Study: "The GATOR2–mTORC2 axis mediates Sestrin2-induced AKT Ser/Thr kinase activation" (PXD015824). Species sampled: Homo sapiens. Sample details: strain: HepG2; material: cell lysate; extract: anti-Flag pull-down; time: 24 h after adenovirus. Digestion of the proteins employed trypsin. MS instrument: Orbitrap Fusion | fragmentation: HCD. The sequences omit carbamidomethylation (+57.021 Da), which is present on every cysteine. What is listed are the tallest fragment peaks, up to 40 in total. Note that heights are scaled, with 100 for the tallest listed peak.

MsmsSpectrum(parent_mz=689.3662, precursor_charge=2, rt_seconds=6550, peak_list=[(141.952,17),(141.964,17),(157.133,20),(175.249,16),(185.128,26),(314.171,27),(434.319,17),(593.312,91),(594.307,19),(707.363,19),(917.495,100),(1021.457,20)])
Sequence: IAEFPLNPMFAK - 0.90
Mods: none
Molecular formula: C66H100N14O16S
Calculated monoisotopic mass: 1376.7162 Da
Matched intensity: 73%
Cleavages seen: 5 of 11
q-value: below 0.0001
Protein: Probable ATP-dependent RNA helicase DHX35 (DHX35, Q9H5Z1)
Protein positions: 483-494
Order taken from the database: I1-A2, P5-L6, P8-K12
Fragment annotation: 593.312 y5, 707.363 y6, 917.495 y8, 185.128 b2, 314.171 b3, 157.133 a2